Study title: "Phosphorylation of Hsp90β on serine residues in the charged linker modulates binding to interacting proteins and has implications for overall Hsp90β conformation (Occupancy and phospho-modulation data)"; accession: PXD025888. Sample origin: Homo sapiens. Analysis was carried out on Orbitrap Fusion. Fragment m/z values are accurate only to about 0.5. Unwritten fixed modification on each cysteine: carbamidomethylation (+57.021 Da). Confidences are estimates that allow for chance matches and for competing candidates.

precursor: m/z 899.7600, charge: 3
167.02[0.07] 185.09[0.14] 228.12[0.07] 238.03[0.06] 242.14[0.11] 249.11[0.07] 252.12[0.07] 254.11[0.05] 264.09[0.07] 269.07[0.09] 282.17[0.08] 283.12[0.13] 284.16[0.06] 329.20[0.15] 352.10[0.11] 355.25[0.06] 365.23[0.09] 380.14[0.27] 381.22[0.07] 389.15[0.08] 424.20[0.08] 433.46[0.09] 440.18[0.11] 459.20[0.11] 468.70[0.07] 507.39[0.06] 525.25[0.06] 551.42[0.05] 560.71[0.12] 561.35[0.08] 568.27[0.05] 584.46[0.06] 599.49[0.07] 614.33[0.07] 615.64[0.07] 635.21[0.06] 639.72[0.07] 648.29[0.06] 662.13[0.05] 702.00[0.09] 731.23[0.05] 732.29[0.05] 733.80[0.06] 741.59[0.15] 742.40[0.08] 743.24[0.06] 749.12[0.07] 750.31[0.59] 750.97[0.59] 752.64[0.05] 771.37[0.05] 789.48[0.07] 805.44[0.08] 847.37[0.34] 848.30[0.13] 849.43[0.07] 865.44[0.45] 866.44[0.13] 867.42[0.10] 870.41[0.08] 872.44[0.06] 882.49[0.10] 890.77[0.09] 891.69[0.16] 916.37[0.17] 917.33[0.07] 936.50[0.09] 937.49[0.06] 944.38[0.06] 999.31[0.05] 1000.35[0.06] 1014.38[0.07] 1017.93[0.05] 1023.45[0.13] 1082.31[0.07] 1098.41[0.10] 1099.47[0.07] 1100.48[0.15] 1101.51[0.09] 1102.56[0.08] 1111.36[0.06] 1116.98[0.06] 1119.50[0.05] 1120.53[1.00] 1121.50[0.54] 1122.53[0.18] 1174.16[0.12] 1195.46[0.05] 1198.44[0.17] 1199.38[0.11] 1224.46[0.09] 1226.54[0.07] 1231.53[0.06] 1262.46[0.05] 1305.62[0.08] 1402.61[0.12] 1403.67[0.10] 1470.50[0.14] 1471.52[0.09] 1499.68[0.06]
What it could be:
  S(ph)PSPPTQHTGQPPGQPSAPSQLSAPR(+10) [80%]
  SPS(ph)PPTQHTGQPPGQPSAPSQLSAPR(+10) [15%]
Same sequence; the site is what is uncertain.
Source protein: Rho GTPase-activating protein 17 (ARHGAP17, Q68EM7)
Organism: Homo sapiens
Measured neutral mass: 2696.258 Da
Identified fragments for the leading candidate:
185.09 → y1
282.17 → y2
440.18 → y4
865.44 → y8
433.46 → y8 2+
936.50 → y9
468.70 → y9 2+
1023.45 → y10
1120.53 → y11
560.71 → y11 2+
1305.62 → y13
1402.61 → y14
702.00 → y14 2+
1499.68 → y15
750.31 → y15 2+
352.10 → b3
1198.44 → b11
264.09 → y2-H2O
847.37 → y8-H2O
1231.53 → y12-NH3
254.11 → b3-H3PO4
1100.48 → b11-H3PO4
916.37 → b19-H3PO4 2+
848.30 → y8-H2O isotope
866.44 → y8 isotope
937.49 → y9 isotope
1101.51 → b11-H3PO4 isotope
1121.50 → y11 isotope
1199.38 → b11 isotope
1403.67 → y14 isotope